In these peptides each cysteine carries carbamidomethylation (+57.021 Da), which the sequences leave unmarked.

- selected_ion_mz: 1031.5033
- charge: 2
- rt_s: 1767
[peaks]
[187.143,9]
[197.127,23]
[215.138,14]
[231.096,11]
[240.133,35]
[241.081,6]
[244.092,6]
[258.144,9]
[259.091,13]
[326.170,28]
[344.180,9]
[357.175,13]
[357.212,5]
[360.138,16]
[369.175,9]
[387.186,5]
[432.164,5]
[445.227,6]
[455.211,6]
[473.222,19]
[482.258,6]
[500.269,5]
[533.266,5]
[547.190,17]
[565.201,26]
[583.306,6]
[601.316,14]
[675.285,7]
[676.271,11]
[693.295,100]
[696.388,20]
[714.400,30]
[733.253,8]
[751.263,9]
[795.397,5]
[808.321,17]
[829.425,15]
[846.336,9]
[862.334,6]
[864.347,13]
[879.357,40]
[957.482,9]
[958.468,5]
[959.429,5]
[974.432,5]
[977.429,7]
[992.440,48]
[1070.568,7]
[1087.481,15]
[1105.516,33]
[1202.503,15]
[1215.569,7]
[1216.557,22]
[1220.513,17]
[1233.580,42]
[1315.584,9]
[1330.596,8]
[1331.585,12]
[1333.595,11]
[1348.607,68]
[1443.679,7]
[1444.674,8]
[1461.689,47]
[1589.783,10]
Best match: LTEEKIDQIIADCRDDK
Assignment confidence: 0.99
Chemical formula: C85H144N24O33S
Mass error: -6.2 ppm
Explained intensity: 85%
Protein match: NADH dehydrogenase subunit E (nuoE, A5FKI6)
Protein positions: 154-170
Protein's organism: Flavobacterium johnsoniae
Order taken from the database: L1-T2, R14-K17
Ions assigned: 533.27 (y4) | 693.30 (y5 +C) | 808.32 (y6 +D) | 879.36 (y7 +A) | 992.44 (y8 +I) | 1105.52 (y9 +I) | 1233.58 (y10 +Q) | 1348.61 (y11 +D) | 1461.69 (y12 +I) | 1589.78 (y13 +K) | 795.40 (y13^2) | 215.14 (b2 +LT) | 344.18 (b3 +E) | 473.22 (b4 +E) | 601.32 (b5 +K) | 714.40 (b6 +I) | 829.43 (b7 +D) | 957.48 (b8 +Q) | 1070.57 (b9 +I) | 360.14 (y3-NH3) | 675.29 (y5-H2O) | 676.27 (y5-NH3) | 862.33 (y7-NH3) | 974.43 (y8-H2O) | 1215.57 (y10-H2O) | 1216.56 (y10-NH3) | 1330.60 (y11-H2O) | 1331.59 (y11-NH3) | 1443.68 (y12-H2O) | 1444.67 (y12-NH3) | 197.13 (b2-H2O) | 326.17 (b3-H2O) | 455.21 (b4-H2O) | 583.31 (b5-H2O) | 696.39 (b6-H2O) | 187.14 (a2) | 445.23 (a4) | 231.10 (internal TE) | 240.13 (internal EK-H2O) | 241.08 (internal EE-H2O) | 244.09 (internal DQ) | 258.14 (internal EK) | 259.09 (internal EE) | 357.18 (internal IDQ) | 357.21 (internal KID) | 369.18 (internal EEK-H2O) | 387.19 (internal EEK) | 432.16 (internal DCR) | 500.27 (internal EEKI) | 547.19 (internal DCRD)

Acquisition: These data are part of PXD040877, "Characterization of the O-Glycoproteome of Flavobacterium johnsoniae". organism=Flavobacterium johnsoniae UW101. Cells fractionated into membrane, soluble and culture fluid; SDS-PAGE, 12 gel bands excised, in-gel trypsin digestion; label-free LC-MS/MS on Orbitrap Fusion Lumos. Experimental condition: strain: UW101; material: soluble fraction; extract: SDS-PAGE gel bands, trypsin digest. Digested with trypsin. Spectra from Orbitrap Fusion Lumos.